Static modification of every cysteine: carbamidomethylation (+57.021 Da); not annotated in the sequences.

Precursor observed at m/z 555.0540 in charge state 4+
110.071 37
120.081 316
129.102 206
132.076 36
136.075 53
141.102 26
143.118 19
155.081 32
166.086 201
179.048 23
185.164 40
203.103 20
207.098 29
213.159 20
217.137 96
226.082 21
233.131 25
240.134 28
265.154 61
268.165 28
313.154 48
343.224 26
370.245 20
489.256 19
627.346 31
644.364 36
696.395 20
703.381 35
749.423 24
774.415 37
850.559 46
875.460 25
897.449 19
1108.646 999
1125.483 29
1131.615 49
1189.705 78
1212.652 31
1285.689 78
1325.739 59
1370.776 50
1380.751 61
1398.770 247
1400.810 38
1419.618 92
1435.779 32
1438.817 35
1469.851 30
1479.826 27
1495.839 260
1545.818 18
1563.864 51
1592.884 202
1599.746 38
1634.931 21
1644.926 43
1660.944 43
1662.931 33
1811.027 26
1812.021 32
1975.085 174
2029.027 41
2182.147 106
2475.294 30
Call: NQYRPTGPNPRVPLSKVFF - highly likely
Mods: none | Formula: C103H157N29O26 | Theoretical neutral mass: 2216.1855 Da | Error: +0.6 ppm | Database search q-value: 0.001 | Source protein: Myeloperoxidase (Mpo, P11247) | Residues: 488-506 | Taxon: Mus musculus | Precursor neutral mass: 2216.187 Da | Residues whose order the peaks leave open: N1-Q2, R4-G7, P8-N9, P10-L14, S15-V17
What each peak is:
120.08  Imm-F
136.08  Imm-Y
166.09  y1
226.08  b2-NH3
313.15  y2
627.35  y5
1189.71  y10
1400.81  y12
1812.02  y16
1975.09  y17

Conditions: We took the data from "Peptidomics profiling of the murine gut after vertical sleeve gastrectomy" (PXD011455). Sample: Mus musculus. Recorded for this sample: extract: 80% acetonitrile supernatant, HLB solid phase extraction, reduced and alkylated peptides. No enzymatic digestion preceded the measurement of these peptides. Tandem mass spectra were obtained on Q Exactive.